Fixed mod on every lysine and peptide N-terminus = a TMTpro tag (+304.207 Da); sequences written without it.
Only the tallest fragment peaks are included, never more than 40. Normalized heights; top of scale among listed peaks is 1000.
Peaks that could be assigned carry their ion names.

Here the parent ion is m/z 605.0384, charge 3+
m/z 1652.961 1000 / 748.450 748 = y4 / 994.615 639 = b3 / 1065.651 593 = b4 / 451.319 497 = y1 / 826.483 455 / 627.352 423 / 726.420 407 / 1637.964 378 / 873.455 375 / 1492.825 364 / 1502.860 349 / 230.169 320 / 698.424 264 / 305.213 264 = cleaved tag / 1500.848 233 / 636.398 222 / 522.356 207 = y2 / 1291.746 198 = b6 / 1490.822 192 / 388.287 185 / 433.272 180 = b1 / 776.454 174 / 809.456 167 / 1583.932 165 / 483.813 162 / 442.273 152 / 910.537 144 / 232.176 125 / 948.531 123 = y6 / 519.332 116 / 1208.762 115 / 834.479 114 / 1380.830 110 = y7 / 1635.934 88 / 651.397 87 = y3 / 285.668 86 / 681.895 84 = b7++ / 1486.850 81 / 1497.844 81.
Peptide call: QKEAPEAK, probability 99%
Molecular formula: C62[13C]21H140N14[15N]6O23 | Share of listed intensity explained: 35% | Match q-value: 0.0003 | Source protein: Nucleolin (Ncl, P09405) | Taxon: Mus musculus | Measured neutral mass: 1812.093 Da | Stretches of unproven order: none

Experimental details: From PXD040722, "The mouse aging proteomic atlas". Taxonomy: Mus musculus. Experimental condition: strain: C57BL/6J; genotype: wild type; mixed in run: ages 6, 15, 24 and 30 months. The protease used was trypsin. The mass spectrometer was Orbitrap Fusion Lumos.